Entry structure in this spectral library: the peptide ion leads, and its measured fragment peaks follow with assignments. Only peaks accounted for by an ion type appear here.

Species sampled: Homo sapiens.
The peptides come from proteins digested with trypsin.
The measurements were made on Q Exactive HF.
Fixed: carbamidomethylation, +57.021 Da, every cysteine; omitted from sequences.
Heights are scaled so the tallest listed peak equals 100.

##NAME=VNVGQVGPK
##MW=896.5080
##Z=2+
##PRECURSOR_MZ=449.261
mass	Relative (%)	Annotation
101.07	4	Q immonium
129.10	34	y1-H2O
130.09	4	y1-NH3
147.11	14	y1
157.10	4	internal-VG
158.09	4	internal-GQ-CO
186.09	5	internal-GQ
186.12	34	a2
197.09	34	b2-NH3
214.12	93	b2
226.15	7	y2-H2O
244.17	37	y2
271.14	3	internal-NVG
285.16	12	internal-VGQ
301.19	83	y3
313.19	3	b3
400.25	36	y4
498.27	3	b5
511.29	4	y5-NH3
528.32	6	y5
585.34	100	y6
684.40	73	y7
781.42	43	y8-NH3
798.45	46	y8
//
Confidence: 0.99